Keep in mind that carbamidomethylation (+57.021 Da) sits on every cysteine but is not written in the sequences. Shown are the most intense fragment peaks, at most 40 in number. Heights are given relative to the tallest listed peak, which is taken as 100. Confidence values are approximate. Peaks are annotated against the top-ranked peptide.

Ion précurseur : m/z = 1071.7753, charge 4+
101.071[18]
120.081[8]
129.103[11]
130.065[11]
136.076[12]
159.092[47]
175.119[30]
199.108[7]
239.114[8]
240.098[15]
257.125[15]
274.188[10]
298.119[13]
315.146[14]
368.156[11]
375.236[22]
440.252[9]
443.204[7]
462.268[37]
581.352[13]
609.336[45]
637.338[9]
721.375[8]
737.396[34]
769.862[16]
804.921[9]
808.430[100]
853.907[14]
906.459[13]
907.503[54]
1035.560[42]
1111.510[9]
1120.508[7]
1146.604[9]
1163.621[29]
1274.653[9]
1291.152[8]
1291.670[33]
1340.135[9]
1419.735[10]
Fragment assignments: 101.071 (imm Q), 120.081 (imm F), 136.076 (imm Y), 159.092 (imm W), 175.119 (y1), 199.108 (int(PT)), 257.125 (int(QQ)), 274.188 (y2), 315.146 (int(QW)), 375.236 (y3), 440.252 (int(PTLQ)), 443.204 (int(QWQ)), 462.268 (y4), 581.352 (b5-H3PO4), 609.336 (y5), 637.338 (y11-H2O++), 737.396 (y6), 769.862 (b13++), 804.921 (b15-H3PO4++), 808.430 (y7), 853.907 (b15++), 906.459 (b7), 907.503 (y8), 1035.560 (y9), 1111.510 (b20-H2O++), 1120.508 (b20++), 1163.621 (y10), 1274.653 (y11-NH3), 1291.152 (b24-H3PO4++), 1291.670 (y11), 1340.135 (b24++), 1419.735 (y12)
Matches:
1. RKQS(ph)VNISLSGCQPAPEGYSPTLQWQQQQVAQFSTVR [more likely than not, 75%]
2. RKQSVNIS(ph)LSGCQPAPEGYSPTLQWQQQQVAQFSTVR [less likely, 15%]
3. RKQSVNISLS(ph)GCQPAPEGYSPTLQWQQQQVAQFSTVR [less likely, 10%]
The site of the modification is ambiguous.
Source protein: Gem-associated protein 2 (GEMIN2, O14893)
Protein positions: 78-114
Taxon: Homo sapiens

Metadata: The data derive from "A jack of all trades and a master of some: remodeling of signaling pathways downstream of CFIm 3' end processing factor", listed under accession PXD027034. The sample is from Homo sapiens. The sample: material: cultured cells (cell line). Data acquired on Q Exactive HF.